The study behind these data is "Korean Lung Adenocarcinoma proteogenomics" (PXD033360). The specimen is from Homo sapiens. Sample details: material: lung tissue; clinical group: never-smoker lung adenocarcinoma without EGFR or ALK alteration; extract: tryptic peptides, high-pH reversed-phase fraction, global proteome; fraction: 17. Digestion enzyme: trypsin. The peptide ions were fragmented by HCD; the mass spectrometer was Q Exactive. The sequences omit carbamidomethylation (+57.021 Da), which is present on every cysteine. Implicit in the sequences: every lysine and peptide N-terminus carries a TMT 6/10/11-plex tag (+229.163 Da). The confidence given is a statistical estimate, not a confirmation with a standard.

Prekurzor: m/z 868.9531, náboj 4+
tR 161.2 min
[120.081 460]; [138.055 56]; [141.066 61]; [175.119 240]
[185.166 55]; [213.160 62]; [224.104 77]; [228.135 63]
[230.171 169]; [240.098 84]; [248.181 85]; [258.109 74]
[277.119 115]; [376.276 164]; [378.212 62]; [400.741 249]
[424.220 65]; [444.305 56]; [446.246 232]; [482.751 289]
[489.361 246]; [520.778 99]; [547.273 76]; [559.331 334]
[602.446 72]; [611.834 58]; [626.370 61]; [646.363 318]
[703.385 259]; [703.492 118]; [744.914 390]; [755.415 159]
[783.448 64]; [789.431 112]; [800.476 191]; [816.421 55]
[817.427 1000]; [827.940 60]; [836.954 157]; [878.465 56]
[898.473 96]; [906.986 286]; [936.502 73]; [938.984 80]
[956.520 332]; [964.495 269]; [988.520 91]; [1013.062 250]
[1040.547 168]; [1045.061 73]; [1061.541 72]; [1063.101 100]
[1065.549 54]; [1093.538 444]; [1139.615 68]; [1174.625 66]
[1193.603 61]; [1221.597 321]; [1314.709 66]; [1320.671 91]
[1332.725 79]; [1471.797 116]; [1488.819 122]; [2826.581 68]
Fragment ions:
175.119 → y1 +R
444.305 → y3 +LR
800.476 → y6 +VQE
400.741 → y6^2
1488.819 → y12
744.914 → y12^2
446.246 → b2 +SE
559.331 → b3 +L
646.363 → b4 +S
703.385 → b5 +G
817.427 → b6 +N
964.495 → b7 +F
1093.538 → b8 +E
1221.597 → b9 +Q
1320.671 → b10 +V
783.448 → y6-17
898.473 → y7-17
1061.541 → y8-17
1174.625 → y9-17
1471.797 → y12-17
789.431 → a6
936.502 → a7
1065.549 → a8
1193.603 → a9
185.166 → internal-VI-28
213.160 → internal-VI
228.135 → internal-QV
240.098 → internal-EQ-18
258.109 → internal-EQ
277.119 → internal-FE
120.081 → imm F
230.171 → tag ion
Matches:
#1 SELSGNFEQVIVGM[Oxidation]M[Oxidation]TPTVLYDVQELRR - 0.90
Modified residues: oxidation on M14 and oxidation on M15
Calculated mass: 3471.7581 Da
Precursor mass error: +7.3 ppm
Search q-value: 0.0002
Protein match: Annexin A4 (ANXA4, P09525)
Position in protein: 70-97
Protein's organism: Homo sapiens
Stretches of unproven order: S1-E2, I11-T16, P17-D22, V23-E25, L26-R27